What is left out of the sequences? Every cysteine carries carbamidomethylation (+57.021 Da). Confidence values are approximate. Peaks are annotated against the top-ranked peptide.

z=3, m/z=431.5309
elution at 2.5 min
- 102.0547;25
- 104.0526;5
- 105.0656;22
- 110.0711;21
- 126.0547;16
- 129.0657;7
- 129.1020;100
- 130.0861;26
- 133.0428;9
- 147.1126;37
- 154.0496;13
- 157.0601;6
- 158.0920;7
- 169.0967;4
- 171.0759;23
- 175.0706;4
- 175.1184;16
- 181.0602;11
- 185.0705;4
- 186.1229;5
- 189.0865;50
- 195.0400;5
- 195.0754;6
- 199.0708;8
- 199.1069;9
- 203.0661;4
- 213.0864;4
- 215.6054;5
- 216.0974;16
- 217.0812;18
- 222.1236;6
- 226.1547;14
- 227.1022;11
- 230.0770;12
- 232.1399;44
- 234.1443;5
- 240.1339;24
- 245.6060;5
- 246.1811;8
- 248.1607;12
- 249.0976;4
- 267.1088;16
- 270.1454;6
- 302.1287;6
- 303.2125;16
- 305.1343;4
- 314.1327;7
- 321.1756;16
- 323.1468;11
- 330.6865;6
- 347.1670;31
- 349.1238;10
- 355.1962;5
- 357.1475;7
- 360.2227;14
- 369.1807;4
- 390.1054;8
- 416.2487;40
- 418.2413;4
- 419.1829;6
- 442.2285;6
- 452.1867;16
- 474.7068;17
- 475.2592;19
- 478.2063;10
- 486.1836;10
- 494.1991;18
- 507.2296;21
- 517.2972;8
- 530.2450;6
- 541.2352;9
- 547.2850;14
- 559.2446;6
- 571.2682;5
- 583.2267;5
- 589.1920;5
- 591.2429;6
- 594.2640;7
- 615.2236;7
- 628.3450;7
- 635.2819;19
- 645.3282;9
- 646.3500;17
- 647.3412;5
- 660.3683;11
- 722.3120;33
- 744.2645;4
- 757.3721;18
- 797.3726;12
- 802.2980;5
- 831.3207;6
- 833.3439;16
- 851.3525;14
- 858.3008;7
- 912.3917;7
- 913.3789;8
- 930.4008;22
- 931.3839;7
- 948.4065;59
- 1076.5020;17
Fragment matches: 147.11 [y1], 246.18 [y2], 360.22 [y3], 635.28 [y5], 722.31 [y6], 851.35 [y7], 948.41 [y8], 474.71 [y8++], 1076.50 [y9], 217.08 [b2], 442.23 [b4], 571.27 [b5], 129.10 [y1-H2O], 130.09 [y1-NH3], 833.34 [y7-H2O], 930.40 [y8-H2O], 931.38 [y8-NH3], 530.25 [y9-NH3++], 594.26 [y10-H2O++], 199.07 [b2-H2O], 189.09 [a2], 314.13 [internal PES], 355.20 [internal EKP], 390.11 [internal CDN], 589.19 [internal PESCD], 102.05 [immonium E], 133.04 [immonium C(cam)]
Best match: SEKPESCDNVK
Confidence: very strong
Modified residues: only the fixed ones; Share of listed intensity explained: 41%; Bond coverage: 8 of 10; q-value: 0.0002; Precursor neutral mass: 1291.571 Da

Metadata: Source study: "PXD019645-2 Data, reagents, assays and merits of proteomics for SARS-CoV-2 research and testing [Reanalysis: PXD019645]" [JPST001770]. The study provides deep-scale proteomes of cell lines used in SARS-CoV-2 research (Calu-3, Caco-2, ACE2-transfected A549 and Vero E6) and follows proteome changes in Vero E6 cells on viral infection. It also builds spectral libraries for DIA and PRM assays of SARS-CoV-2 proteins. The proteins had been digested by trypsin. Acquisition was done on Orbitrap Fusion Lumos.